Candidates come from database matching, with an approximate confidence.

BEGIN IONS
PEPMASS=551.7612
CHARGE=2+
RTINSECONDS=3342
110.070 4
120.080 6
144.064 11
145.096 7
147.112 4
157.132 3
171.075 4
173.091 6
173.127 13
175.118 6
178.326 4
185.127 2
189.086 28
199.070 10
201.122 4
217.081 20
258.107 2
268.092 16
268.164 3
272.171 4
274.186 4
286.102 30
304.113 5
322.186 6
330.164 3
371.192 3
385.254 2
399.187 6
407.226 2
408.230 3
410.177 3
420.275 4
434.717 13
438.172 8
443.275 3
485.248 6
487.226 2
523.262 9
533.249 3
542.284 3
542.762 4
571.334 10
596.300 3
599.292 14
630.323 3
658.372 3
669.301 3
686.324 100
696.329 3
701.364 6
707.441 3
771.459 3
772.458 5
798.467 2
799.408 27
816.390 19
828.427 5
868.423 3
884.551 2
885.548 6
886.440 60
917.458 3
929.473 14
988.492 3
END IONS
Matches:
1) DTSISNYFR (99%)
Modifications: none
Elemental formula: C48H71N13O17
Error: -1.1 ppm
Matched intensity: 62%
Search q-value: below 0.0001
Peptide ends: one end was not made by the enzyme
Peak annotations:
120.080 F immonium
173.127 int(SI-CO)
175.118 y1
189.086 a2
199.070 b2-H2O
201.122 int(SI)
217.081 b2
286.102 b3-H2O
304.113 b3
322.186 y2
399.187 b4-H2O
434.717 y7-H2O(2+)
485.248 y3
599.292 y4
669.301 y5-NH3
686.324 y5
799.408 y6
868.423 y7-H2O
886.440 y7

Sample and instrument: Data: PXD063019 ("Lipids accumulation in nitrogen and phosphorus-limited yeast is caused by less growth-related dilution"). Organisms in this study: Yarrowia lipolytica and Rhodotorula toruloides. Sample conditions: strain: IFO0880; material: cells; method: label-free data-dependent acquisition, Orbitrap Fusion Lumos. The sample was digested using trypsin. MS/MS fragmentation: HCD.